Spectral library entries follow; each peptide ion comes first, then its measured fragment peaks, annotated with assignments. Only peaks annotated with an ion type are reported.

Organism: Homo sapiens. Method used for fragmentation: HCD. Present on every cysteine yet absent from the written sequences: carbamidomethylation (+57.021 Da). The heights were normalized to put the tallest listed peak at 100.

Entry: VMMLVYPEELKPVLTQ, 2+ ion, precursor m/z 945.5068
147.076 <15%> = y1
203.121 <17%> = a2
231.116 <43%> = b2
248.124 <21%> = y2
344.198 <30%> = int(MLV)
356.143 <22%> = int(PEE)
362.155 <52%> = b3
376.168 <25%> = int(MML)
447.245 <21%> = a4
469.227 <23%> = int(PEEL)
475.239 <63%> = b4
557.329 <38%> = y5
574.307 <15%> = b5
597.325 <32%> = int(PEELK)
685.423 <17%> = y6
1153.644 <100%> = y10
1316.708 <59%> = y11
1415.777 <12%> = y12
ID confidence: 0.99

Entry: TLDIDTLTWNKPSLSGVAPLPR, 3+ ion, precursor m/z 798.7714
187.144 <100%> = a2
201.123 <24%> = int(SL)
215.139 <34%> = b2
272.172 <22%> = y2
288.135 <10%> = int(TW)
312.154 <9%> = b3-H2O
330.165 <65%> = b3
482.306 <32%> = y4
553.347 <10%> = y5
709.436 <26%> = y7
796.470 <25%> = y8
811.957 <35%> = y15²⁺
910.508 <14%> = y17-NH3²⁺
976.534 <14%> = y18²⁺
977.037 <26%> = y18²⁺ 13C
1059.538 <41%> = b9
1081.582 <41%> = y20-H2O²⁺
1093.639 <88%> = y11
1221.716 <12%> = y12
ID confidence: 0.99

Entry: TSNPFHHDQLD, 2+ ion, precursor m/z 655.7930
110.072 <13%> = imm(H)
161.092 <28%> = a2
189.087 <33%> = b2
244.092 <12%> = int(DQ)
247.129 <22%> = y2
285.119 <12%> = b3-H2O
357.178 <12%> = y3-H2O
382.175 <12%> = b4-H2O
468.705 <13%> = b8²⁺
495.727 <12%> = y8-H2O²⁺
496.227 <14%> = y8-H2O²⁺ 13C
504.731 <26%> = y8²⁺
524.221 <17%> = b9-NH3²⁺
532.731 <100%> = b9²⁺
553.245 <15%> = y9-NH3²⁺
561.753 <18%> = y9²⁺
589.271 <24%> = b10²⁺
627.273 <32%> = y5
634.276 <28%> = int(PFHHD)
646.788 <13%> = precursor-H2O²⁺
647.284 <20%> = precursor-NH3²⁺
762.331 <28%> = int(PFHHDQ)
764.334 <39%> = y6
936.398 <28%> = b8
990.441 <13%> = y8-H2O
1008.455 <80%> = y8
1064.453 <16%> = b9
1122.499 <12%> = y9
ID confidence: 0.99

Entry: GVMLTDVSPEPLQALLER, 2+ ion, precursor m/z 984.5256
175.119 <4%> = y1
288.137 <25%> = b3
330.165 <3%> = int(LTD)
401.221 <7%> = b4
417.246 <3%> = y3
461.203 <3%> = int(MLTD)
502.270 <6%> = b5
583.328 <3%> = y10²⁺
599.284 <9%> = b6-H2O
601.362 <3%> = y5
617.294 <6%> = b6
626.843 <2%> = y11²⁺
698.352 <3%> = b7-H2O
716.364 <8%> = b7
729.425 <3%> = y6
785.381 <8%> = b8-H2O
803.401 <2%> = b8
939.564 <24%> = y8
1068.606 <2%> = y9
1148.625 <3%> = y10-NH3
1165.654 <100%> = y10
1252.686 <79%> = y11
1351.758 <20%> = y12
1466.775 <16%> = y13
1549.806 <3%> = y14-H2O
1567.837 <18%> = y14
ID confidence: 0.99

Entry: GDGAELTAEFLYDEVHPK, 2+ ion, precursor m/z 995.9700
110.071 <25%> = imm(H)
120.080 <21%> = imm(F)
215.138 <35%> = int(LT)
230.077 <35%> = b3
235.118 <24%> = int(HP)
243.134 <31%> = int(EL)
244.165 <75%> = y2
258.108 <36%> = int(GAE)
301.115 <26%> = b4
363.214 <21%> = y3-H2O
381.222 <54%> = y3
412.144 <30%> = b5-H2O
430.151 <40%> = b5
515.243 <27%> = a6
525.232 <23%> = b6-H2O
543.238 <42%> = b6
609.341 <29%> = y5
626.280 <32%> = b7-H2O
724.361 <37%> = y6
845.926 <22%> = y14²⁺
887.425 <92%> = y7
1000.507 <62%> = y8
1104.502 <23%> = b11
1147.578 <96%> = y9
1276.612 <76%> = y10
1347.659 <86%> = y11
1448.703 <100%> = y12
1561.781 <26%> = y13
ID confidence: 0.99